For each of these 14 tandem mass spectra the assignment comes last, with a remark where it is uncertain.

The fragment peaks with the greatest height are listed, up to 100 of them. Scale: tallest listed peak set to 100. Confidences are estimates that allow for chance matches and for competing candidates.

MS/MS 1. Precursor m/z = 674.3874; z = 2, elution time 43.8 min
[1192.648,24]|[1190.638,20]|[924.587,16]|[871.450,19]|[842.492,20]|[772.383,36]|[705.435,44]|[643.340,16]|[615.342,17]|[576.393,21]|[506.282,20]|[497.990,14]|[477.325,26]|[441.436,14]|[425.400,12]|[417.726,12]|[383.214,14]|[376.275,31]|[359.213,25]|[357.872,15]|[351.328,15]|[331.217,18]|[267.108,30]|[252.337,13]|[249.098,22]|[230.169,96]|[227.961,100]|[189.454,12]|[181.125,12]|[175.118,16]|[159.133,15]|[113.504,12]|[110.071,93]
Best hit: [TMT6plex]-EFHEVTK[TMT6plex] (near certain)
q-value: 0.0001
Assignments:
376.275 y1
477.325 y2
576.393 y3
705.435 y4
842.492 y5
359.213 b1
506.282 b2
643.340 b3
772.383 b4
871.450 b5
331.217 a1
615.342 a3
249.098 int. HE-H2O
267.108 int. HE
110.071 immonium H
230.169 whole tag

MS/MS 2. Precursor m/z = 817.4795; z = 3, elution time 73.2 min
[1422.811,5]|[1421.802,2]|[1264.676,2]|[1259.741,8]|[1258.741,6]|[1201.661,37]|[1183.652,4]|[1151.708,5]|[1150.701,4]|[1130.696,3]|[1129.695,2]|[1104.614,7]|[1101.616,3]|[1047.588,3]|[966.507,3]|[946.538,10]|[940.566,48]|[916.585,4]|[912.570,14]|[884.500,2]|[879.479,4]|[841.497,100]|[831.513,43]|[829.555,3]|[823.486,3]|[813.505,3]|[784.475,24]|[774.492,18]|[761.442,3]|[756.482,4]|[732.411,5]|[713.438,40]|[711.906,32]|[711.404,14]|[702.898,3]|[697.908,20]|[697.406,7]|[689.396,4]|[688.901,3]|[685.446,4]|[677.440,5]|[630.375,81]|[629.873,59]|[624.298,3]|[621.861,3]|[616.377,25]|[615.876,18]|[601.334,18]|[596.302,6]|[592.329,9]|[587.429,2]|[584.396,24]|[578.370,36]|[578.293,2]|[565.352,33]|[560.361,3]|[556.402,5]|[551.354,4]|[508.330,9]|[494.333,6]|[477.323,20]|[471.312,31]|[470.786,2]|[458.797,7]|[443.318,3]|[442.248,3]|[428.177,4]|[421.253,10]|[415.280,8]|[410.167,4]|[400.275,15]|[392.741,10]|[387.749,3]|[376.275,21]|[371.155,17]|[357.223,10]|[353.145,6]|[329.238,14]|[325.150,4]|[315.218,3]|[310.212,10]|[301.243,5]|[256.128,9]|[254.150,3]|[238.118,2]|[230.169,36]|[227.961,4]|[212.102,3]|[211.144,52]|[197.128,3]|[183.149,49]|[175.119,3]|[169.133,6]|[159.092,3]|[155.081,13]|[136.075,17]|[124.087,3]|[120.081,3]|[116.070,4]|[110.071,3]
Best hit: [TMT6plex]-VAAIEAGVPIVPGTDGPVTTK[TMT6plex] (near certain)
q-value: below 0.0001
Assignments:
376.275 y1
477.323 y2
578.370 y3
677.440 y4
774.492 y5
387.749 y5^2+
831.513 y6
946.538 y7
1047.588 y8
1104.614 y9
1201.661 y10
601.334 y10^2+
329.238 b1
400.275 b2
471.312 b3
584.396 b4
713.438 b5
784.475 b6
841.497 b7
940.566 b8
1150.701 b10
560.361 y3-H2O
756.482 y5-H2O
813.505 y6-H2O
1183.652 y10-H2O
592.329 y10-H2O^2+
823.486 b7-H2O
301.243 a1
443.318 a3
556.402 a4
685.446 a5
912.570 a8
155.081 int. PG
169.133 int. VP-CO
183.149 int. PI-CO
197.128 int. VP
211.144 int. PI
238.118 int. PGT-H2O
254.150 int. GVP
256.128 int. PGT
310.212 int. VPI
371.155 int. PGTD
428.177 int. PGTDG
230.169 whole tag
1151.708 b10 13C

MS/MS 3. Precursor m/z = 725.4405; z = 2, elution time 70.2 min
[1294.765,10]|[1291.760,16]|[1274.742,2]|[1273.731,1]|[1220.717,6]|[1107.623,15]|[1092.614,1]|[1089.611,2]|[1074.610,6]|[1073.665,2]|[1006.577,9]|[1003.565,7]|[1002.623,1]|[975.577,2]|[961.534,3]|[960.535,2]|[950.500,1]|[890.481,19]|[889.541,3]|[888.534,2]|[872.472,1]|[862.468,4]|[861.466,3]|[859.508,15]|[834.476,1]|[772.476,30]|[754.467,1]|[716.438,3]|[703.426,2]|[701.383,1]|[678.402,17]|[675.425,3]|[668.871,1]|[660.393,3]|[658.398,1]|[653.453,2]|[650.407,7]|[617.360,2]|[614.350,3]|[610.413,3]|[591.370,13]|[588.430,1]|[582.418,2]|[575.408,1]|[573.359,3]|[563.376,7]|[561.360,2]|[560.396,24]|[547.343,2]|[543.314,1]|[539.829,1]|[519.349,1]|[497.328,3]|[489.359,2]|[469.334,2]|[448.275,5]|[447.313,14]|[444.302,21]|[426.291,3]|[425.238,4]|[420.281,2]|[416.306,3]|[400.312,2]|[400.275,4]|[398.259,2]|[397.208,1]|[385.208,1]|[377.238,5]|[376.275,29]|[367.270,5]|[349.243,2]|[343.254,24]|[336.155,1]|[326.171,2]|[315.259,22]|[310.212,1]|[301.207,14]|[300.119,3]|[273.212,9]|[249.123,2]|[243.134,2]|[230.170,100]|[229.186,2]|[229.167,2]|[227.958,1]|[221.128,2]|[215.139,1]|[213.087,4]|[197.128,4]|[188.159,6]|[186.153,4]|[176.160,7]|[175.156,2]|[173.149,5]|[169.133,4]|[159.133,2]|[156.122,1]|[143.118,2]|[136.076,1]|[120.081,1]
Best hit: [TMT6plex]-ITFSPDLAK[TMT6plex] (near certain)
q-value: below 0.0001
Assignments:
376.275 y1
447.313 y2
560.396 y3
675.425 y4
772.476 y5
859.508 y6
1006.577 y7
1107.623 y8
343.254 b1
444.302 b2
591.370 b3
678.402 b4
890.481 b6
1003.565 b7
1074.610 b8
658.398 y4-NH3
754.467 y5-H2O
1089.611 y8-H2O
426.291 b2-H2O
573.359 b3-H2O
660.393 b4-H2O
872.472 b6-H2O
315.259 a1
416.306 a2
563.376 a3
650.407 a4
975.577 a7
716.438 precursor-H2O^2+
213.087 int. PD
221.128 int. TF-CO
249.123 int. TF
300.119 int. SPD
326.171 int. PDL
336.155 int. TFS
397.208 int. PDLA
120.081 immonium F
230.170 whole tag

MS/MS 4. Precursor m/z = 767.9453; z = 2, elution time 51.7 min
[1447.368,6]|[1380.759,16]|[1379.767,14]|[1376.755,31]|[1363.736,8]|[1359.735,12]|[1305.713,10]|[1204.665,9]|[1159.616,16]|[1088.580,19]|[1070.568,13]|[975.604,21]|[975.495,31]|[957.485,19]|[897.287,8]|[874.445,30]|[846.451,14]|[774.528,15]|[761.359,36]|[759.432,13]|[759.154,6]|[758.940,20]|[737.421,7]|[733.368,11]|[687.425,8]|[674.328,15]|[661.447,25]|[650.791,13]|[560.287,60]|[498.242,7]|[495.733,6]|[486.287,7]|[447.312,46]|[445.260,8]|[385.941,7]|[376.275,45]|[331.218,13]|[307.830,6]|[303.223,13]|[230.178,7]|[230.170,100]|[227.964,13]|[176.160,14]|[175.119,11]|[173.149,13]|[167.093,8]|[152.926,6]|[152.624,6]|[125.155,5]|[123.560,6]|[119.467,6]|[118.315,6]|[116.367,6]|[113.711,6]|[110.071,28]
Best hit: [TMT6plex]-TNDNSLTIAK[TMT6plex] (near certain)
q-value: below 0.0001
Assignments:
376.275 y1
447.312 y2
661.447 y4
774.528 y5
975.604 y7
1204.665 y9
331.218 b1
445.260 b2
560.287 b3
674.328 b4
761.359 b5
874.445 b6
975.495 b7
1088.580 b8
1159.616 b9
957.485 b7-H2O
1070.568 b8-H2O
303.223 a1
733.368 a5
846.451 a6
758.940 precursor-H2O^2+
759.432 precursor-NH3^2+
230.170 whole tag

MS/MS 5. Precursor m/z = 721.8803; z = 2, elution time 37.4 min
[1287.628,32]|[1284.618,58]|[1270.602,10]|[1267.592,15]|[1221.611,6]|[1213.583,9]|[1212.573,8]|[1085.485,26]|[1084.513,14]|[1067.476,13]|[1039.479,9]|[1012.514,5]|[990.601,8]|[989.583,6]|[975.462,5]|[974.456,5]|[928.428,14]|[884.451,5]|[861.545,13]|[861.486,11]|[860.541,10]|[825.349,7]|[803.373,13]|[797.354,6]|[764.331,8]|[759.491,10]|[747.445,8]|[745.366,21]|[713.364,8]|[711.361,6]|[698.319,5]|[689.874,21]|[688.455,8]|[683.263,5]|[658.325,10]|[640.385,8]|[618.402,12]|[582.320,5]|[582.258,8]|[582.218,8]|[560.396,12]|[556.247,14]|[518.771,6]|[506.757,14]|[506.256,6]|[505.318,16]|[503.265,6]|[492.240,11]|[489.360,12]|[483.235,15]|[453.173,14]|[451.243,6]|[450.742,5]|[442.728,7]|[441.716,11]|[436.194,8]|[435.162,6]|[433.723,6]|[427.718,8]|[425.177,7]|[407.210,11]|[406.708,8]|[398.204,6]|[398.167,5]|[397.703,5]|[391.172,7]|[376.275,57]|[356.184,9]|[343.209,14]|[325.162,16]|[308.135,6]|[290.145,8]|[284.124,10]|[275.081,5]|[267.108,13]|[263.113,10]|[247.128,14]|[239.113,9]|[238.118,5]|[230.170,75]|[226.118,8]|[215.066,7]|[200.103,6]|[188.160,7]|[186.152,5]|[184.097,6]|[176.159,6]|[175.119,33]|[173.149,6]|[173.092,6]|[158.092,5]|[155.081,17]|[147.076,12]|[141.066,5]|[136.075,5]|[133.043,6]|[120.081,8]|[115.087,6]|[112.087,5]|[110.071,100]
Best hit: [TMT6plex]-GGQESDYTK[TMT6plex] (likely)
Assignments:
376.275 y1
640.385 y3
803.373 b6
1067.476 b8
713.364 precursor-NH3^2+
136.075 immonium Y
230.170 whole tag

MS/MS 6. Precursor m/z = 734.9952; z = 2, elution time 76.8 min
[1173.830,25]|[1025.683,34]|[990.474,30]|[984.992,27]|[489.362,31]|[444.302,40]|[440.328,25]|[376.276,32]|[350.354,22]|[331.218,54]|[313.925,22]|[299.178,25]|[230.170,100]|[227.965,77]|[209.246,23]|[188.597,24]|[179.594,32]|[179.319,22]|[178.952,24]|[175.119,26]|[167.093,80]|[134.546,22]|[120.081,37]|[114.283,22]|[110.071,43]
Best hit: [TMT6plex]-TIPQVLVLK[TMT6plex] (near certain)
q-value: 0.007
Assignments:
376.276 y1
489.362 y2
1025.683 y7
331.218 b1
444.302 b2
230.170 whole tag

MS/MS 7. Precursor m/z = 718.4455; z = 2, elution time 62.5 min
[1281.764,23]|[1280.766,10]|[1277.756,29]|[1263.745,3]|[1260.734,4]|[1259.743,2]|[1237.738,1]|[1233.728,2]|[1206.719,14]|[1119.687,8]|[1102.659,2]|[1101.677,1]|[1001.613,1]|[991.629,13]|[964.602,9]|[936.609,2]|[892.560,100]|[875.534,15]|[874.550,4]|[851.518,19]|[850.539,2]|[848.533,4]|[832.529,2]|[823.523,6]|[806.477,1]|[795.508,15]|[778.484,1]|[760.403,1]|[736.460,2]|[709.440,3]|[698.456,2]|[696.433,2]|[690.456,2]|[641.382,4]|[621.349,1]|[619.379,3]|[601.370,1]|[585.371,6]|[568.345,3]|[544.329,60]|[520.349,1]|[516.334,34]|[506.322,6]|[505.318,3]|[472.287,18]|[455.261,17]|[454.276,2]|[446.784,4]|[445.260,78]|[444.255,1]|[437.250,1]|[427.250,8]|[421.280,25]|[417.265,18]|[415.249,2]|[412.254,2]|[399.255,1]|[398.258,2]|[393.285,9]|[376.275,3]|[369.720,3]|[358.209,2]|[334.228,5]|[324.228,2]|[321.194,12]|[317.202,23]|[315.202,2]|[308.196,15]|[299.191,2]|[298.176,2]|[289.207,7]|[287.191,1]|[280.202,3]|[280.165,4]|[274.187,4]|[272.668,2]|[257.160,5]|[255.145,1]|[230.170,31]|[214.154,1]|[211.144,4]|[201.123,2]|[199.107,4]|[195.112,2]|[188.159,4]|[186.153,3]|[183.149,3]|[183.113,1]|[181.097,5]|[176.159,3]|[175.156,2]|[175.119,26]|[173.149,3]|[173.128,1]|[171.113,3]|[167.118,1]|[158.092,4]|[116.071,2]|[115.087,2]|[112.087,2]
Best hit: [TMT6plex]-SQVPPIIPTVR (near certain)
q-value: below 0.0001
Assignments:
175.119 y1
274.187 y2
472.287 y4
585.371 y5
698.456 y6
795.508 y7
398.258 y7^2+
892.560 y8
446.784 y8^2+
991.629 y9
1119.687 y10
317.202 b1
445.260 b2
544.329 b3
641.382 b4
851.518 b6
964.602 b7
158.092 y1-NH3
257.160 y2-NH3
358.209 y3-NH3
454.276 y4-H2O
455.261 y4-NH3
568.345 y5-NH3
778.484 y7-NH3
874.550 y8-H2O
875.534 y8-NH3
1101.677 y10-H2O
1102.659 y10-NH3
427.250 b2-H2O
289.207 a1
417.265 a2
516.334 a3
823.523 a6
936.609 a7
709.440 precursor-H2O^2+
167.118 int. PP-CO
171.113 int. PT-CO
173.128 int. TV-CO
181.097 int. PT-H2O
183.113 int. TV-H2O
183.149 int. PI-CO
195.112 int. PP
199.107 int. PT
201.123 int. TV
211.144 int. PI
280.165 int. PTV-H2O
298.176 int. PTV
308.196 int. PPI
324.228 int. PII
421.280 int. PPII
619.379 int. PPIIPT
112.087 immonium R-NH3
230.170 whole tag

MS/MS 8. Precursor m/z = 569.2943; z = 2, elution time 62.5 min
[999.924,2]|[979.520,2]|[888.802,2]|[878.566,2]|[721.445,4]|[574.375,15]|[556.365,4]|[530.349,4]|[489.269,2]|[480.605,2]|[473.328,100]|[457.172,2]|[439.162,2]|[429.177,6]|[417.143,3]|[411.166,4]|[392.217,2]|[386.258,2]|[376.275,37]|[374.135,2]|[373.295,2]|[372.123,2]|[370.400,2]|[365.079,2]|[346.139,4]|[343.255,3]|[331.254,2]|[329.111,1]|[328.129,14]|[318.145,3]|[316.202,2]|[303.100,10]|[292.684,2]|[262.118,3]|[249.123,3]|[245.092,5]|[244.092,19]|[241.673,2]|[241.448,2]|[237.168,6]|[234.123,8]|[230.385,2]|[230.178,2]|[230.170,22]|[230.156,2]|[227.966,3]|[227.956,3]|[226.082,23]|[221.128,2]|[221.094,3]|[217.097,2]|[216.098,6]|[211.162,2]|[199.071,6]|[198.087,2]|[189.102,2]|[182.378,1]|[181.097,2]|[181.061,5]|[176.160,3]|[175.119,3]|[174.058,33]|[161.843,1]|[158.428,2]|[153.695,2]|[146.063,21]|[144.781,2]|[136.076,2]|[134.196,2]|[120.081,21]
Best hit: [Acetyl]-MENFTPK[TMT6plex] (near certain)
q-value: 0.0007
Assignments:
376.275 y1
473.328 y2
574.375 y3
721.445 y4
174.058 b1
303.100 b2
417.143 b3
556.365 y3-H2O
146.063 a1
216.098 int. EN-CO
221.128 int. FT-CO
226.082 int. EN-H2O
234.123 int. NF-CO
244.092 int. EN
249.123 int. FT
262.118 int. NF
120.081 immonium F
230.170 whole tag

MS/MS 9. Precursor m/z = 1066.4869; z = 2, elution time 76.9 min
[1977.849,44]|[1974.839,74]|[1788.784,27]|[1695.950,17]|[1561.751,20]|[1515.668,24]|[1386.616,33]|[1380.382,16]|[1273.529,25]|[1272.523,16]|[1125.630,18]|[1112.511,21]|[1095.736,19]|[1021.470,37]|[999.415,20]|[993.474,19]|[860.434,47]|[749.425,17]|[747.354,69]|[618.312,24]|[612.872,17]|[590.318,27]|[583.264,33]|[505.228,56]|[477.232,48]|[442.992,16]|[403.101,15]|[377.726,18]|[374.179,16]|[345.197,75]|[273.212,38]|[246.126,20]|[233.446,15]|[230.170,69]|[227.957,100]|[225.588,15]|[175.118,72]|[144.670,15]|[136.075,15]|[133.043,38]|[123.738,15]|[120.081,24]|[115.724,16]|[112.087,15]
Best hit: [TMT6plex]-DC[Carbamidomethyl]LELC[Carbamidomethyl]LGETEFTC[Carbamidomethyl]R (toss-up) or [TMT6plex]-DC[Carbamidomethyl]IELC[Carbamidomethyl]LGETEFTC[Carbamidomethyl]R (toss-up)
Mass alone cannot separate the I and L versions.
Assignments for the first candidate:
175.118 y1
583.264 y4
999.415 y8
1112.511 y9
1272.523 y10
345.197 b1
505.228 b2
618.312 b3
747.354 b4
860.434 b5
477.232 a2
590.318 a3
112.087 immonium R-NH3
120.081 immonium F
133.043 immonium C(cam)
230.170 whole tag
1273.529 y10 13C

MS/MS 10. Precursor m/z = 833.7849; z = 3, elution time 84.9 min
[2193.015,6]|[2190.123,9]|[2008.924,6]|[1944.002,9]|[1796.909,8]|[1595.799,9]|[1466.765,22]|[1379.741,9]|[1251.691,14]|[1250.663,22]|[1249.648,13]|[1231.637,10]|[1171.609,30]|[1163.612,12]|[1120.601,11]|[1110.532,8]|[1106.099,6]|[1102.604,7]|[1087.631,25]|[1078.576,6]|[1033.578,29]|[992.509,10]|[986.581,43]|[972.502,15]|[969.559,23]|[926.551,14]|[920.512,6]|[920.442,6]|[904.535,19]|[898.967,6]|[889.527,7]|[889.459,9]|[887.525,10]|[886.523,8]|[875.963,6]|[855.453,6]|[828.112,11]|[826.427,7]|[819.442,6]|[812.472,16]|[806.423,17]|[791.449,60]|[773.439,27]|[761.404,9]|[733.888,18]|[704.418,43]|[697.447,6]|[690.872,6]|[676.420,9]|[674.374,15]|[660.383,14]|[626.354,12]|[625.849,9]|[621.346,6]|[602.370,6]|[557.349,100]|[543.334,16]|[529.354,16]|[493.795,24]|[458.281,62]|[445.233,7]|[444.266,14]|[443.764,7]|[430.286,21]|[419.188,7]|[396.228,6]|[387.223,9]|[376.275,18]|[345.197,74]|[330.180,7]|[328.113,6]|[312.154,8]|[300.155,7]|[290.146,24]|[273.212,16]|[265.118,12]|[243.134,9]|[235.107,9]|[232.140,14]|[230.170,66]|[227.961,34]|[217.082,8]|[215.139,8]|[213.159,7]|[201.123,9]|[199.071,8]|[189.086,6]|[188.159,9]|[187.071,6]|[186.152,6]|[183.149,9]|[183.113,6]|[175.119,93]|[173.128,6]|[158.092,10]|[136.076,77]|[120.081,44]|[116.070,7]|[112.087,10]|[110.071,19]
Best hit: [TMT6plex]-DLVFSLESEYTPLK[TMT6plex]EDR (near certain)
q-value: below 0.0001
Assignments:
175.119 y1
290.146 y2
419.188 y3
889.527 y5
986.581 y6
493.795 y6^2+
1087.631 y7
625.849 y8^2+
1379.741 y9
1466.765 y10
733.888 y10^2+
1595.799 y11
345.197 b1
458.281 b2
557.349 b3
704.418 b4
791.449 b5
904.535 b6
1033.578 b7
1120.601 b8
1249.648 b9
158.092 y1-NH3
969.559 y6-NH3
889.459 y13-H2O^2+
773.439 b5-H2O
886.523 b6-H2O
1102.604 b8-H2O
1231.637 b9-H2O
430.286 a2
529.354 a3
676.420 a4
828.112 precursor-NH3^3+
173.128 int. SL-CO
183.113 int. SL-H2O
189.086 int. ES-CO
199.071 int. ES-H2O
201.123 int. SL
213.159 int. LV
215.139 int. LE-CO
217.082 int. ES
235.107 int. FS
243.134 int. LE
265.118 int. YT
697.447 int. PLK[TMT6plex]E
812.472 int. PLK[TMT6plex]ED
112.087 immonium R-NH3
120.081 immonium F
136.076 immonium Y
230.170 whole tag
626.354 y8^2+ 13C

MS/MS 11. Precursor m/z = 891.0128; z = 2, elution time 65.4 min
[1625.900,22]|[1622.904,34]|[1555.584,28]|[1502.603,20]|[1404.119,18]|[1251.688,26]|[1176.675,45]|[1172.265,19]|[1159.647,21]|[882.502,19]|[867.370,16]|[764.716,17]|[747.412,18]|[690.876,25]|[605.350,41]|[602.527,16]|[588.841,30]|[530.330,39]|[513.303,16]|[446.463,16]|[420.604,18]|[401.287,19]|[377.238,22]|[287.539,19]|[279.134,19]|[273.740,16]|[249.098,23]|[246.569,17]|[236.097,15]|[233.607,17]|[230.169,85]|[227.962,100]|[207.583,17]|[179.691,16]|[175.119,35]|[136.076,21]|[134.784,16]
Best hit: [TMT6plex]-FLDSSK[TMT6plex]DEIIR (near certain)
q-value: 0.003
Assignments:
175.119 y1
401.287 y3
530.330 y4
1176.675 y8
588.841 y8^2+
377.238 b1
605.350 b3
1251.688 b7
690.876 b8^2+
747.412 b9^2+
513.303 y4-NH3
1159.647 y8-NH3
882.502 precursor-NH3^2+
230.169 whole tag

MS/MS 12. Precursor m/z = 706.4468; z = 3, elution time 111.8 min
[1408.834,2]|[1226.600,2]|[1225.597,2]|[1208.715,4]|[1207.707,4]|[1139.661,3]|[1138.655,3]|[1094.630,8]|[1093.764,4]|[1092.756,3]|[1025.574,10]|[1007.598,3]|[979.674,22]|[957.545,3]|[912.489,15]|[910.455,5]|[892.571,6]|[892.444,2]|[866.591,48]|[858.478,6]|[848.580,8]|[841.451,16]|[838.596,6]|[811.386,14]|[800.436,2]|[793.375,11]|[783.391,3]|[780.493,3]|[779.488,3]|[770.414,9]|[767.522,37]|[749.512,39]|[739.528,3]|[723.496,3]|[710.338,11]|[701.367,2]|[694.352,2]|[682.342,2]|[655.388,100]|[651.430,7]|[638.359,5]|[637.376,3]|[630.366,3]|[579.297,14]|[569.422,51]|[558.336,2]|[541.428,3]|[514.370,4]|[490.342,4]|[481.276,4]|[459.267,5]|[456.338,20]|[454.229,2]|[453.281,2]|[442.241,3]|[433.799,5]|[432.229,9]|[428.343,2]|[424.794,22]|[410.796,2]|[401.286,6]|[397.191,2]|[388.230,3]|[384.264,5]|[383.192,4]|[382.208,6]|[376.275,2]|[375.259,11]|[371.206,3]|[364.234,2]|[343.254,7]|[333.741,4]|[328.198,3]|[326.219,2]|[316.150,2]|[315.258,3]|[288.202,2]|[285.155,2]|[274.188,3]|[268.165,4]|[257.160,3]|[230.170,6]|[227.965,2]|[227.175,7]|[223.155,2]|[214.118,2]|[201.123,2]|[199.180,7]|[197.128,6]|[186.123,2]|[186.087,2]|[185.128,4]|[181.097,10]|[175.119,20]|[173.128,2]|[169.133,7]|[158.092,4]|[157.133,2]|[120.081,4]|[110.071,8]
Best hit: [TMT6plex]-LLLPTVLLLAADPVANVR (near certain)
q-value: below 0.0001
Assignments:
175.119 y1
274.188 y2
388.230 y3
459.267 y4
558.336 y5
655.388 y6
328.198 y6^2+
770.414 y7
841.451 y8
912.489 y9
1025.574 y10
1138.655 y11
343.254 b1
456.338 b2
569.422 b3
767.522 b5
866.591 b6
979.674 b7
1092.756 b8
158.092 y1-NH3
257.160 y2-NH3
371.206 y3-NH3
442.241 y4-NH3
638.359 y6-NH3
749.512 b5-H2O
848.580 b6-H2O
315.258 a1
428.343 a2
541.428 a3
739.528 a5
838.596 a6
157.133 int. LA-CO
169.133 int. PV-CO
173.128 int. TV-CO
185.128 int. LA
186.087 int. AN
186.123 int. NV-CO
197.128 int. PV
199.180 int. LL-CO
201.123 int. TV
214.118 int. NV
227.175 int. LL
268.165 int. PVA
285.155 int. VAN
382.208 int. PVAN
383.192 int. ADPV
481.276 int. PVANV
230.170 whole tag
1139.661 y11 13C

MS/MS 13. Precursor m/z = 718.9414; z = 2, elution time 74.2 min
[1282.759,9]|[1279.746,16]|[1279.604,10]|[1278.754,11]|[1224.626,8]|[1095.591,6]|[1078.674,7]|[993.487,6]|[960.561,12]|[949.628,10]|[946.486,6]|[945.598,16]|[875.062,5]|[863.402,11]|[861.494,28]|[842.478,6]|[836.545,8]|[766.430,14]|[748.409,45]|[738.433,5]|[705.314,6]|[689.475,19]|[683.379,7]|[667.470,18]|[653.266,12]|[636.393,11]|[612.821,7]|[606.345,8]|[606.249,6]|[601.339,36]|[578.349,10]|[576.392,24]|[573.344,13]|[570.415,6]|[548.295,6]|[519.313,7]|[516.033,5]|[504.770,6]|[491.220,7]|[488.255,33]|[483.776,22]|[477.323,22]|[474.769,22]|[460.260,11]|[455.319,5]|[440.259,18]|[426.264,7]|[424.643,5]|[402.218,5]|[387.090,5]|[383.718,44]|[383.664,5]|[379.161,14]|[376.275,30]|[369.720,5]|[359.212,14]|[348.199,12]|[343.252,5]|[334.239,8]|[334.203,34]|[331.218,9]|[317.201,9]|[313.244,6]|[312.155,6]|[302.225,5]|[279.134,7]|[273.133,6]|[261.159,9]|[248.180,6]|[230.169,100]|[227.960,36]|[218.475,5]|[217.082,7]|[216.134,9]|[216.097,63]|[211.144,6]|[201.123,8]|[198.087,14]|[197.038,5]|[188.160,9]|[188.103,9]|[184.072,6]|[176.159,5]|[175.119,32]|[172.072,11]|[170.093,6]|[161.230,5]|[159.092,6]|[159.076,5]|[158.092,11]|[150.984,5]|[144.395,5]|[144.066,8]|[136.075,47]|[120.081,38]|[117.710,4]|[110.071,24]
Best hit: [TMT6plex]-EELFIVTK[TMT6plex] (near certain)
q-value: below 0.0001
Assignments:
376.275 y1
477.323 y2
576.392 y3
689.475 y4
836.545 y5
949.628 y6
1078.674 y7
359.212 b1
488.255 b2
601.339 b3
748.409 b4
861.494 b5
960.561 b6
331.218 a1
460.260 a2
573.344 a3
120.081 immonium F
230.169 whole tag

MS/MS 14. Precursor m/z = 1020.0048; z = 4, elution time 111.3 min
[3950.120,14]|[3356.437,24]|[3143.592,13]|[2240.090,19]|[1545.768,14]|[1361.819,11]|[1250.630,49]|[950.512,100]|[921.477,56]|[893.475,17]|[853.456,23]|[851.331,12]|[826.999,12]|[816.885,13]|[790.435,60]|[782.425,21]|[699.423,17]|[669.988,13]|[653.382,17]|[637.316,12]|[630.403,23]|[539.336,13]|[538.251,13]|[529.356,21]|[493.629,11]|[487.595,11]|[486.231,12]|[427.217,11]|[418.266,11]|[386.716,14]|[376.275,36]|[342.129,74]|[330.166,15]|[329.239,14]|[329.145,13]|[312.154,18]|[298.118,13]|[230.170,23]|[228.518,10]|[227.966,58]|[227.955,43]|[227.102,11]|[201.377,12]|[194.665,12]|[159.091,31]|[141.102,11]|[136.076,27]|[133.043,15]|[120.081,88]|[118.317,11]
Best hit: [TMT6plex]-VSLTC[Carbamidomethyl]MITDFFPEDITVEWQWNGQPAENYK[TMT6plex] (very likely)
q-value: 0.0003
Assignments:
376.275 y1
539.336 y2
653.382 y3
782.425 y4
853.456 y5
950.512 y6
329.239 b1
529.356 b3
630.403 b4
790.435 b5
921.477 b6
1250.630 b9
1545.768 y11-H2O
893.475 a6
227.102 int. PE
312.154 int. ITD-H2O
330.166 int. ITD
342.129 int. PED
120.081 immonium F
133.043 immonium C(cam)
136.076 immonium Y
159.091 immonium W
230.170 whole tag

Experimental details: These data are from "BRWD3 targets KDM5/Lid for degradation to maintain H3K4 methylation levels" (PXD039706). Taxonomy: Drosophila melanogaster. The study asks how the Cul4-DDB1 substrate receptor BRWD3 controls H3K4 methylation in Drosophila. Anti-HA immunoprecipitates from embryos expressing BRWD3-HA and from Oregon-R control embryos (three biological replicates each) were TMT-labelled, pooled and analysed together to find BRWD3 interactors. Sample details: material: embryos; time: 18-24 h after egg laying; extract: anti-HA immunoprecipitation; mixed conditions: BRWD3-HA IP and Oregon-R control IP, 3 replicates each. The peptides come from proteins digested with trypsin. These are HCD spectra acquired on Orbitrap Fusion.